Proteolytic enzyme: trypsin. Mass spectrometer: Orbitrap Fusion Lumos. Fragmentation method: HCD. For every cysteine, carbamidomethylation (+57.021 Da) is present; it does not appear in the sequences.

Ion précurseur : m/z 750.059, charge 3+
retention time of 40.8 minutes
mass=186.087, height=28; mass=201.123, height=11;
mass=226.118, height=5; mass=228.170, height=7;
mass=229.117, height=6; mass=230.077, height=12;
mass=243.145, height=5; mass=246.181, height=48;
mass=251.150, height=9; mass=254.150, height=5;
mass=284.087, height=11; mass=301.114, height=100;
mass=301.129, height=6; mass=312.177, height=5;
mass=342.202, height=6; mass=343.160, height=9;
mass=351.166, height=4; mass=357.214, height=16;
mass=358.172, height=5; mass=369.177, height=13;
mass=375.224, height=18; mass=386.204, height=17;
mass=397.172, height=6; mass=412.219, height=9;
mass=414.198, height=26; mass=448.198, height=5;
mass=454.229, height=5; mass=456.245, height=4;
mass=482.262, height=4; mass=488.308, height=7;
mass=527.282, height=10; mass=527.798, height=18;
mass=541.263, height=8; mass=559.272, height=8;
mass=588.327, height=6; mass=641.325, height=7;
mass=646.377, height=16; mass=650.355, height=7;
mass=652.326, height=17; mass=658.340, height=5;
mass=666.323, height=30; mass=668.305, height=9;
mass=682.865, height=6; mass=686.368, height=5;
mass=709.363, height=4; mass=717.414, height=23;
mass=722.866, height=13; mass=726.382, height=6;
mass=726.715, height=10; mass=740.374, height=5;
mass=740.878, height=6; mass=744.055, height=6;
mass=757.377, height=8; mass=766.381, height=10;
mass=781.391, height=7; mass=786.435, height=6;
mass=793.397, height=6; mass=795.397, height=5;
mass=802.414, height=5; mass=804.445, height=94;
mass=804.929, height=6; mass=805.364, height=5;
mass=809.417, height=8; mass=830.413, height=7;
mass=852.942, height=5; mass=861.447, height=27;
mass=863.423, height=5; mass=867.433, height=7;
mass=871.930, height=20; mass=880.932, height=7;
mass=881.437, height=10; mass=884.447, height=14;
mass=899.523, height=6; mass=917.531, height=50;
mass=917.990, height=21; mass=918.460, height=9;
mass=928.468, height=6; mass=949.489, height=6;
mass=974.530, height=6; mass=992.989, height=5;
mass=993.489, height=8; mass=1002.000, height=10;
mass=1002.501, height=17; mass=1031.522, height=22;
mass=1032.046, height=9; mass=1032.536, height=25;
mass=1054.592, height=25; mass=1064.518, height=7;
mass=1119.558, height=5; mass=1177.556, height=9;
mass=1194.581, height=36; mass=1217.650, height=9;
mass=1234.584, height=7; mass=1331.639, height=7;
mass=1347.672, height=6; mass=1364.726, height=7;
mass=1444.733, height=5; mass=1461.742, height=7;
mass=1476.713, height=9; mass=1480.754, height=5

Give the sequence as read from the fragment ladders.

The precursor ion (m/z 750.059, charge 3+) has a neutral mass of 2247.155 Da.

We read the y series from the C-terminus, starting from water plus a proton (19.018):
y2 246.181: +227.163 = possibly K + V (order not shown)
y3 375.224: +129.043 = E
y4 488.308: +113.084 = L/I
y6 646.377: +158.069 = possibly A + S, or G + T (order not shown)
y7 717.414: +71.037 = A
y8 804.445: +87.031 = S
y9 917.531: +113.086 = L/I
y10 1054.592: +137.061 = H
y11 1217.650: +163.058 = Y
y12 1364.726: +147.076 = F
Step from the final y ion to the whole peptide (MH+): 883.44 = residues left unassigned

From a start of one proton (1.007), the b ions read from the N-terminal end:
b2 186.087: +185.080 = possibly A + N, or G + Q (order not shown)
b3 301.114: +115.027 = D
b4 414.198: +113.084 = L/I
b5 527.282: +113.084 = L/I
b6 641.325: +114.043 = N
b8 884.447: +243.122 = possibly D + K, or R + S (order not shown)
b9 1031.522: +147.075 = F
b10 1194.581: +163.059 = Y
b11 1331.639: +137.058 = H
b12 1444.733: +113.094 = L/I

What the steps support is [185.080]DLLN[243.122]FYHLSA[158.069]LE[227.163]; they leave the rest open. Read L as L or I.

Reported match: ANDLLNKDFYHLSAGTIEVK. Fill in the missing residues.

185.080 = AN (calculated 185.080)
243.122 = KD (calculated 243.122)
158.069 = GT (calculated 158.069)
227.163 = VK (calculated 227.163)
Peptide mass: 2247.154 Da (calculated).

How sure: confident
Peak labels:
186.087 b(2)
201.123 int. LS
228.170 y(2)-H2O
229.117 int. DL
230.077 int. ND
243.145 int. NK
246.181 y(2)
251.150 int. HL
284.087 b(3)-NH3
301.114 b(3)
301.129 int. YH
342.202 int. DLL
343.160 int. NDL
357.214 y(3)-H2O
358.172 int. NKD
375.224 y(3)
386.204 a(4)
397.172 b(4)-NH3
414.198 b(4)
448.198 int. FYH
456.245 int. NDLL
488.308 y(4)
527.282 b(5)
527.798 y(10) 2+
641.325 b(6)
646.377 y(6)
666.323 b(11) 2+
682.865 y(12) 2+
717.414 y(7)
722.866 b(12) 2+
726.382 y(19) 3+
726.715 y(19) 3+ 13C
740.374 y(13) 2+
740.878 y(13) 2+ 13C
744.055 precursor-H2O 3+
757.377 b(13)-H2O 2+
766.381 b(13) 2+
786.435 y(8)-H2O
804.445 y(8)
830.413 b(15) 2+
861.447 y(15) 2+
871.930 b(16)-H2O 2+
880.932 b(16) 2+
881.437 b(16) 2+ 13C
884.447 b(8)
899.523 y(9)-H2O
917.531 y(9)
917.990 y(16) 2+
928.468 b(17)-H2O 2+
974.530 y(17) 2+
992.989 b(18)-H2O 2+
993.489 b(18)-NH3 2+
1002.000 b(18) 2+
1002.501 b(18) 2+ 13C
1031.522 b(9)
1032.046 y(18) 2+
1054.592 y(10)
1177.556 b(10)-NH3
1194.581 b(10)
1217.650 y(11)
1331.639 b(11)
1364.726 y(12)
1444.733 b(12)
1461.742 y(13)-H2O